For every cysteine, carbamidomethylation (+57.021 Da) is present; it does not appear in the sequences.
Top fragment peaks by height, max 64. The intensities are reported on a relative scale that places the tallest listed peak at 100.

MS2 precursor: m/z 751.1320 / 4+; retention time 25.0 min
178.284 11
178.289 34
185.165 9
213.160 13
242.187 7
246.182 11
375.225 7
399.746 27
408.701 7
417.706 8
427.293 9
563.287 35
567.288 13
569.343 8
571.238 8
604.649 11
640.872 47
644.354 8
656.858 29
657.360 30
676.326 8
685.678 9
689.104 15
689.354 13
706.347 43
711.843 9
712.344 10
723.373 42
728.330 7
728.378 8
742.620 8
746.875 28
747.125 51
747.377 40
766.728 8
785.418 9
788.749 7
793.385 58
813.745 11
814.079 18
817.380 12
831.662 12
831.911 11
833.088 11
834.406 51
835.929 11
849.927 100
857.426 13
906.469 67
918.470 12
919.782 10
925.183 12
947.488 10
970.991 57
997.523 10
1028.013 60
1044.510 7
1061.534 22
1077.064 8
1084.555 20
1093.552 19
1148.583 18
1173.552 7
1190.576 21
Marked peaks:
y2: 246.182
y3: 375.225
y5: 563.287
y6: 706.347
y7: 834.406
y7 2+: 417.706
y8: 947.488
y9: 1061.534
y10: 1190.576
b5: 569.343
b7: 785.418
b14 2+: 793.385
b15 2+: 849.927
b16 2+: 906.469
b16 3+: 604.649
b17 2+: 970.991
b18 2+: 1028.013
b18 3+: 685.678
b19 2+: 1084.555
b19 3+: 723.373
b20 2+: 1148.583
b21 3+: 813.745
y7-NH3: 817.380
y7-H2O 2+: 408.701
y9-NH3: 1044.510
p-NH3 4+: 746.875
internal VI-CO: 185.165
internal VI: 213.160
p-NH3 4+ 13C: 747.125
p-NH3 4+ 13C2: 747.377
b21 3+ 13C: 814.079
Peptide candidates:
  RAVIESENSAERDQLLENLQE[+14.0157]GMEVK: strong
Molecular formula: C124H209N37O47S
Share of listed intensity explained: 66%
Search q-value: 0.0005
Observed mass: 3000.499 Da
Order taken from the database: R1-E5, S6-E7, N8-Q14, G22-M23, V25-K26

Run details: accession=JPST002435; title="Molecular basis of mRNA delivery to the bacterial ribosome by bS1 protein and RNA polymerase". Source organism: Escherichia coli. Sample conditions: fraction: peptide SEC fraction 6. The protein sample was treated with trypsin for digestion. Tandem mass spectra were obtained on Orbitrap Fusion Lumos by means of HCD fragmentation.